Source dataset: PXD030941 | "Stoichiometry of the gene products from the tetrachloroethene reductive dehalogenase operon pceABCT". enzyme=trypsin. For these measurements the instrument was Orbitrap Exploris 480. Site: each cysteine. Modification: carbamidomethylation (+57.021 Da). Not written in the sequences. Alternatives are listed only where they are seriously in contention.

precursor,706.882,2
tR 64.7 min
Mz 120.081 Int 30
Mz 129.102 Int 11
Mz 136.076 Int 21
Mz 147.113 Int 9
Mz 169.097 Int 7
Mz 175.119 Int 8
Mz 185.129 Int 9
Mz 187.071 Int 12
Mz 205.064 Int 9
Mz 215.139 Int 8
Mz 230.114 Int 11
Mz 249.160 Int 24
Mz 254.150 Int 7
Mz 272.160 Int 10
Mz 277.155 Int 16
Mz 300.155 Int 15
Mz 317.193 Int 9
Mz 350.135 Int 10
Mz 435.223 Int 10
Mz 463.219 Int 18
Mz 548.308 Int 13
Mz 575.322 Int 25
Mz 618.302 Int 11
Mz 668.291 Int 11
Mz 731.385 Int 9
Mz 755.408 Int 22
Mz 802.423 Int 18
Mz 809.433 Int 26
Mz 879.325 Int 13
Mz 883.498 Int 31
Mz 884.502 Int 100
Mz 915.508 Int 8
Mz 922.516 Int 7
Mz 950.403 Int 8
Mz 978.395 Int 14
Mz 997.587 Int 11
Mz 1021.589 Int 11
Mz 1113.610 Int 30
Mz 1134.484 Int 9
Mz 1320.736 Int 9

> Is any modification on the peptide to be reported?
No, nothing to report.

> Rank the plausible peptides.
{"EGIPTIALSVPCR": "very strong"}

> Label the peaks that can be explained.
  175.119 y1
  187.071 b2
  272.160 a3
  300.155 b3
  548.308 y10-H2O(2+)
  618.302 y5
  731.385 y6
  802.423 y7
  915.508 y8
  1113.610 y10

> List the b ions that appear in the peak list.
b2 and b3.